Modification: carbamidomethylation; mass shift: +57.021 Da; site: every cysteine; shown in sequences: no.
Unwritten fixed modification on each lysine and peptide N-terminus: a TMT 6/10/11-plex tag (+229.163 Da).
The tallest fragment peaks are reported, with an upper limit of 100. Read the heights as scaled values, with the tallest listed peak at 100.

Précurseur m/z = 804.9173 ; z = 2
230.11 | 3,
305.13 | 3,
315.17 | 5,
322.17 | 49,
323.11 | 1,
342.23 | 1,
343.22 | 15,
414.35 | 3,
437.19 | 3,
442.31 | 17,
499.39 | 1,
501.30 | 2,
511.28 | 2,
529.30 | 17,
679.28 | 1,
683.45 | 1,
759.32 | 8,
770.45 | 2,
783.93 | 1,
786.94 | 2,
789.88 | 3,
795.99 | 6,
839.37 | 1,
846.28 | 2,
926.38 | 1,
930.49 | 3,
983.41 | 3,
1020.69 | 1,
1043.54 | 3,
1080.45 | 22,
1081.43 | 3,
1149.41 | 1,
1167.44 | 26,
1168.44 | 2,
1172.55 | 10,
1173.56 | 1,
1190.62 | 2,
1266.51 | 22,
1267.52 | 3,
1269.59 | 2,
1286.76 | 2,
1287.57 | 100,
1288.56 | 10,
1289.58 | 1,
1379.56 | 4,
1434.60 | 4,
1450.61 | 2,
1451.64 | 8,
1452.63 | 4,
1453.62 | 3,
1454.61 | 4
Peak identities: 322.17 -> y2, 437.19 -> y3, 679.28 -> y5, 983.41 -> y8, 1080.45 -> y9, 1167.44 -> y10, 1266.51 -> y11, 343.22 -> b1, 442.31 -> b2, 529.30 -> b3, 770.45 -> b6, 930.49 -> b7, 1043.54 -> b8, 1172.55 -> b9, 1287.57 -> b10, 1434.60 -> b11, 305.13 -> y2-NH3, 511.28 -> b3-H2O, 1269.59 -> b10-H2O, 315.17 -> a1, 414.35 -> a2, 501.30 -> a3, 795.99 -> precursor-H2O++, 1081.43 -> y9 isotope, 1168.44 -> y10 isotope, 1173.56 -> b9 isotope, 1267.52 -> y11 isotope, 1288.56 -> b10 isotope
Assignment: LVSPGSCLEDFR
Confidence in the match: near certain
Next best: none
Monoisotopic mass: 1607.8180 Da
Precursor error: +1.3 ppm
Matched intensity: 85%
Bond coverage: 10 of 11
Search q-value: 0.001
Measured neutral mass: 1607.820 Da
Termini: one end was not made by the enzyme

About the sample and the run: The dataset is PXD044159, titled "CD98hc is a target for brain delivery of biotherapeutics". Species of origin: Homo sapiens. Digested with trypsin. The spectra come from Orbitrap Fusion, and fragmentation was by CID. Expect fragment mass errors of up to 0.5 m/z.